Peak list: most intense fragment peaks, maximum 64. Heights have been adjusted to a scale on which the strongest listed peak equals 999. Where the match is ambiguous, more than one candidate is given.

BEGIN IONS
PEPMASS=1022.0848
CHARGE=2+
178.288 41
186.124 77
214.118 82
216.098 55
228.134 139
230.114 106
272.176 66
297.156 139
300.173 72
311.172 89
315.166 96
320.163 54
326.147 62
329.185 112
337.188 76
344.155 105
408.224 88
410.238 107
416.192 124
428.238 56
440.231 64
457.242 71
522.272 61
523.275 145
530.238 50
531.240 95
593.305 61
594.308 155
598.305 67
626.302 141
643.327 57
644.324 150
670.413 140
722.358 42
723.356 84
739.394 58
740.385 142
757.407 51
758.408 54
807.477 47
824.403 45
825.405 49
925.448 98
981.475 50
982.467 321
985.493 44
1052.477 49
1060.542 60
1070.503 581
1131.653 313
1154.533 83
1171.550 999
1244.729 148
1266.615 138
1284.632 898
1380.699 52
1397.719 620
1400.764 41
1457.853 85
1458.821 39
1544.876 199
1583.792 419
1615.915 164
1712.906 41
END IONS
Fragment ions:
a(2): 186.12
b(2): 214.12
b(3)-H2O: 297.16
b(3): 315.17
b(4)-H2O: 410.24
y(6): 670.41
y(7): 807.48
y(10): 1131.65
y(11): 1244.73
y(14): 1457.85
y(15): 1544.88
y(16): 1615.92
Best candidate: (cam)-GVTIASGGVLPNIHPELLAK (70%); other (30%)

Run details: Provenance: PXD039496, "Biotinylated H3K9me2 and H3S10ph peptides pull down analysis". Origin (species): Mus musculus. Sample conditions: strain: EGFP-SSC cell line; material: spermatogonial stem cell lysate; treatment: H3K9me2 peptide bait; time: 48 h differentiation co-culture; extract: biotin-streptavidin peptide pull-down, on-bead digest. Protein digestion was performed with trypsin. Mass spectrometer: Orbitrap Fusion Lumos. Charge deconvolution was applied to those fragments whose charge was readable.